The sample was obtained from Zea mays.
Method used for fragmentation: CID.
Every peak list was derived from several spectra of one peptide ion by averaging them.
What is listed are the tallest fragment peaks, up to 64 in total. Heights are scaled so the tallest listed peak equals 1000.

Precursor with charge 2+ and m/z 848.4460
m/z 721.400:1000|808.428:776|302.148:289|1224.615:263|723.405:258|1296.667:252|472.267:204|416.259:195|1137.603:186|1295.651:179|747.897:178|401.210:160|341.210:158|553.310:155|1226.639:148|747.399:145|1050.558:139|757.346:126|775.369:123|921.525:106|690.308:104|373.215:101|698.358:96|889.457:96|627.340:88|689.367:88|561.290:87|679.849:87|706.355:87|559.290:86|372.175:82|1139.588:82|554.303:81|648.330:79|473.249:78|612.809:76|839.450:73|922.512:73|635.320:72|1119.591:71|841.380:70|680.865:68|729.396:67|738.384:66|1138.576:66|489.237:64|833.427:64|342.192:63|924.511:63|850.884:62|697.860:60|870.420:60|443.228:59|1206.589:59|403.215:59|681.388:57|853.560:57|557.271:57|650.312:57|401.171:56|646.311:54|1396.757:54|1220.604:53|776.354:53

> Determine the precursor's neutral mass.
1694.877 Da; that is (m/z − 1.00728) times 2.

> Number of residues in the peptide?
Length: 16 residues.

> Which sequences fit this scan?
AMVVASSELSPAHQIR - confident, 99%

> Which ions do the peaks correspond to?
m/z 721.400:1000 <y6+>|808.428:776 <y7+>|302.148:289 <b3+>|1224.615:263 <y11+>|723.405:258 <unassigned>|1296.667:252 <y12+ 13C>|472.267:204 <b5+>|416.259:195 <y3+>|1137.603:186 <y10+>|1295.651:179 <y12+>|747.897:178 <y14++ 13C>|401.210:160 <b4+>|341.210:158 <unassigned>|553.310:155 <y4+>|1226.639:148 <unassigned>|747.399:145 <y14++>|1050.558:139 <y9+>|757.346:126 <b8-H2O+>|775.369:123 <b8+>|921.525:106 <y8+>|690.308:104 <unassigned>|373.215:101 <unassigned>|698.358:96 <y13++ 13C>|889.457:96 <unassigned>|627.340:88 <unassigned>|689.367:88 <y13-NH3++>|561.290:87 <unassigned>|679.849:87 <unassigned>|706.355:87 <unassigned>|559.290:86 <b6+>|372.175:82 <unassigned>|1139.588:82 <unassigned>|554.303:81 <y4+ 13C>|648.330:79 <y12++>|473.249:78 <unassigned>|612.809:76 <y11++>|839.450:73 <parent-H2O++>|922.512:73 <unassigned>|635.320:72 <unassigned>|1119.591:71 <y10-H2O+>|841.380:70 <unassigned>|680.865:68 <unassigned>|729.396:67 <unassigned>|738.384:66 <y14-H2O++>|1138.576:66 <unassigned>|489.237:64 <unassigned>|833.427:64 <unassigned>|342.192:63 <unassigned>|924.511:63 <unassigned>|850.884:62 <unassigned>|697.860:60 <y13++>|870.420:60 <b9-H2O+>|443.228:59 <unassigned>|1206.589:59 <y11-H2O+>|403.215:59 <unassigned>|681.388:57 <unassigned>|853.560:57 <unassigned>|557.271:57 <unassigned>|650.312:57 <unassigned>|401.171:56 <unassigned>|646.311:54 <b7+>|1396.757:54 <unassigned>|1220.604:53 <unassigned>|776.354:53 <unassigned>